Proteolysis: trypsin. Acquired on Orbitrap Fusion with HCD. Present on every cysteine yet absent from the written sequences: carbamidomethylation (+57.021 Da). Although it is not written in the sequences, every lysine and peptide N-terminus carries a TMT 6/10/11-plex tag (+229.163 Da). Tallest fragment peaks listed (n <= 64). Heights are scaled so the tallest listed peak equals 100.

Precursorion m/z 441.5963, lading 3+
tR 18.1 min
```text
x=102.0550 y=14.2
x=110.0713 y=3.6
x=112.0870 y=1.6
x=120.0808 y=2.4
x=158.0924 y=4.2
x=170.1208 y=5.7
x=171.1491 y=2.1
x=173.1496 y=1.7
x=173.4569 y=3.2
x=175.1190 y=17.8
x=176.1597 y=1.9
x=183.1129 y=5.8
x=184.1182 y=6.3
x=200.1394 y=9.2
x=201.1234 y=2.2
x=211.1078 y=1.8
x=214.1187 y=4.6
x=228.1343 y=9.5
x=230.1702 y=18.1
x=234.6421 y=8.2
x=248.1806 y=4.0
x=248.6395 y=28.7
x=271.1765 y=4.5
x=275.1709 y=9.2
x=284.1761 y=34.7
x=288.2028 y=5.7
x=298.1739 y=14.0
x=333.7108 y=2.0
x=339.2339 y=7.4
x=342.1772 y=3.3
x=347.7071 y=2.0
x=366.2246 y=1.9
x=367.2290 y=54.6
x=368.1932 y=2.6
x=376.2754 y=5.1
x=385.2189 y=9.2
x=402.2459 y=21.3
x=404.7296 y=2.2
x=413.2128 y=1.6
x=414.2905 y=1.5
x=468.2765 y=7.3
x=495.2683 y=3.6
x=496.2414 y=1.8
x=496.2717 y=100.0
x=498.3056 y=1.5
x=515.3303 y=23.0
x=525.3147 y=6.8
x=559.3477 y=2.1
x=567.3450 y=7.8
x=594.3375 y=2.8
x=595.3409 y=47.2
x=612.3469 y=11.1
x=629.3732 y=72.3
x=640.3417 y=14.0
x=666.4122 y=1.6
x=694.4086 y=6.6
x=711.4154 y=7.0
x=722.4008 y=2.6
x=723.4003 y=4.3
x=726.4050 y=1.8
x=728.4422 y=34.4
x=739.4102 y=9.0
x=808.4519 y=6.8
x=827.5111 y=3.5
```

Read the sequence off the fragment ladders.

The neutral mass is 1321.767 Da for the 3+ precursor at m/z 441.5963.

For the y series, read from the C-terminus and start from water plus a proton (19.018):
y1 175.1190: +156.1012 = R
y2 288.2028: +113.0838 = L/I
y3 402.2459: +114.0431 = N
y4 515.3303: +113.0844 = L/I
y5 629.3732: +114.0429 = N
y6 728.4422: +99.0690 = V
y7 827.5111: +99.0689 = V
Mass difference, last y ion to MH+: 495.26 = possibly E + H, after taking off the terminal +229.16 (order not shown)

The b-ion series, read from the N-terminus, with a start of 1.007 (one proton):
b1 367.2290: +366.2217 = H with the terminal +229.16
b2 496.2717: +129.0427 = E
b3 595.3409: +99.0692 = V
b4 694.4086: +99.0677 = V
b5 808.4519: +114.0433 = N

The match is HEVVNINLR (calculated mass 1321.767 Da). Telling L from I takes more than these masses.

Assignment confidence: near certain, 99%
Peak annotations:
175.12 y1
288.20 y2
402.25 y3
515.33 y4
629.37 y5
728.44 y6
827.51 y7
367.23 b1
184.12 b1^2
496.27 b2
248.64 b2^2
595.34 b3
298.17 b3^2
694.41 b4
347.71 b4^2
808.45 b5
404.73 b5^2
158.09 y1-17
271.18 y2-17
385.22 y3-17
498.31 y4-17
612.35 y5-17
711.42 y6-17
339.23 a1
468.28 a2
567.35 a3
666.41 a4
200.14 int(NI-28)
214.12 int(VN)
228.13 int(NI)
342.18 int(NIN)
102.06 imm E
110.07 imm H
112.09 imm R-17
230.17 whole tag